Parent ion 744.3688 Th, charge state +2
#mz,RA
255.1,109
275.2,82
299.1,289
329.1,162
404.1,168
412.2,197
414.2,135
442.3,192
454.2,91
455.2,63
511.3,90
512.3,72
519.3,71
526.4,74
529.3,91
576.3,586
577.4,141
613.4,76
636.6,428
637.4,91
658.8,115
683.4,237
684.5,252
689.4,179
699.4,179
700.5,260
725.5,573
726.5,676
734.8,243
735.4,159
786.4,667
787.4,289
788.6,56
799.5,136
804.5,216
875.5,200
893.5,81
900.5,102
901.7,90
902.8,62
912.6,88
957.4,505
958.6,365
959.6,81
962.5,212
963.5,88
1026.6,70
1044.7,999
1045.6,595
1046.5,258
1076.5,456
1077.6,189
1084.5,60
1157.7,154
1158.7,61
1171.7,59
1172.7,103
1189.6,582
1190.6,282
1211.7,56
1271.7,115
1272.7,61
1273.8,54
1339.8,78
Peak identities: y3 275.2, y4 404.1, y5 519.3, y6 576.3, y7 689.4, y8 804.5, y9 875.5, y10 962.5, y11 1076.5, y12 1189.6, b2 299.1, b3 412.2, b4 526.4, b5 613.4, b6 684.5, b7 799.5, b8 912.6, b10 1084.5, y12-H2O 1171.7, precursor-H2O++ 735.4, y6 13C 577.4, y10 13C 963.5, y11 13C 1077.6, y12 13C 1190.6
First choice: (+57.02)-LQLNSADLGDEGAK
Estimated probability: 80%
Alternatives: nothing close
Measured neutral mass: 1486.723 Da

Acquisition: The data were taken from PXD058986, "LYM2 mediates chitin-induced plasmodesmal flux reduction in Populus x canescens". Sampled organism(s): Populus tremula x Populus alba. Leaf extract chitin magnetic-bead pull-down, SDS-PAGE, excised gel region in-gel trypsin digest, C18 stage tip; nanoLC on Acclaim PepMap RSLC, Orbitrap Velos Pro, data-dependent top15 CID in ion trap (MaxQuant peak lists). Conditions of this sample: strain: INRA 717-1B4; material: leaf; extract: chitin bead affinity pull-down, SDS-PAGE gel slice in-gel tryptic digest. Proteins were proteolysed with trypsin. Instrument: LTQ Orbitrap Velos. The fragment scans are low resolution (about ±0.5 m/z).